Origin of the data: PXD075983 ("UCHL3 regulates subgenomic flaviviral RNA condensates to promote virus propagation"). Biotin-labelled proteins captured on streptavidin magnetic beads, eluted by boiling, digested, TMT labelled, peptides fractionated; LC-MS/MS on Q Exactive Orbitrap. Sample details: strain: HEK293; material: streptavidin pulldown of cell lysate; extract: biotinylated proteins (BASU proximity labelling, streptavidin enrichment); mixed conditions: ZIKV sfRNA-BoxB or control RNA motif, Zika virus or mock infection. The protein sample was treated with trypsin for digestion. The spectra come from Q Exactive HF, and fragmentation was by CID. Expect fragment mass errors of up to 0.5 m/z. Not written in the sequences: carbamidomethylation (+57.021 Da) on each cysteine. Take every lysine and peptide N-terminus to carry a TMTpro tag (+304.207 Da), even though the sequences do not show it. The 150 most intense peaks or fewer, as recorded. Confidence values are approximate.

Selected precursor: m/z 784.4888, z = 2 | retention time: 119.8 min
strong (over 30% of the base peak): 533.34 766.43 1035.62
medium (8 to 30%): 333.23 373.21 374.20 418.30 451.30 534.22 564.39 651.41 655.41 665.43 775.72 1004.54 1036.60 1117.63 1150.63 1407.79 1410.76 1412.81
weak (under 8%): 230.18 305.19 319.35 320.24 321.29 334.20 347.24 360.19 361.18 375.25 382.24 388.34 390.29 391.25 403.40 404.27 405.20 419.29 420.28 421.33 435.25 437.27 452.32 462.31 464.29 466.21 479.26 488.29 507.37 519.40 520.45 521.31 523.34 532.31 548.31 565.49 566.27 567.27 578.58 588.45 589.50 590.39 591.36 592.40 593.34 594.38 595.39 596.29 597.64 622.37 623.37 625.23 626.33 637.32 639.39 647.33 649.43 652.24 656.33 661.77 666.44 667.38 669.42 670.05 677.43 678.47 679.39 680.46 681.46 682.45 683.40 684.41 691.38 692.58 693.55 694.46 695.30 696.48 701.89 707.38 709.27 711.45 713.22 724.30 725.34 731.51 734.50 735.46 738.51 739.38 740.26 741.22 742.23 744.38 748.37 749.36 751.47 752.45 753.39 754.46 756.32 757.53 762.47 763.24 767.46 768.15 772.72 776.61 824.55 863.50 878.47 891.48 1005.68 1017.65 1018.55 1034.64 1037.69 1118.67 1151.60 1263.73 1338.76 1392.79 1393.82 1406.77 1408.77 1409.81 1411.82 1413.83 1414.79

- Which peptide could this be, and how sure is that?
  LDPNFLLK, probability 99%

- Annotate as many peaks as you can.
  451.30 y1, 564.39 y2, 677.43 y3, 824.55 y4, 1035.62 y6, 1150.63 y7, 418.30 b1, 533.34 b2, 744.38 b4, 891.48 b5, 1004.54 b6, 1117.63 b7, 1018.55 y6-NH3, 390.29 a1, 863.50 a5, 775.72 parent-H2O 2+, 419.29 b1 isotope, 452.32 y1 isotope, 534.22 b2 isotope, 565.49 y2 isotope, 678.47 y3 isotope, 1005.68 b6 isotope, 1036.60 y6 isotope, 1118.67 b7 isotope, 1151.60 y7 isotope

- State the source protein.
  Fanconi anemia group D2 protein (FANCD2, Q9BXW9), residues 254 to 261.

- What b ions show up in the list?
  b1, b2, b4, b5, b6 and b7.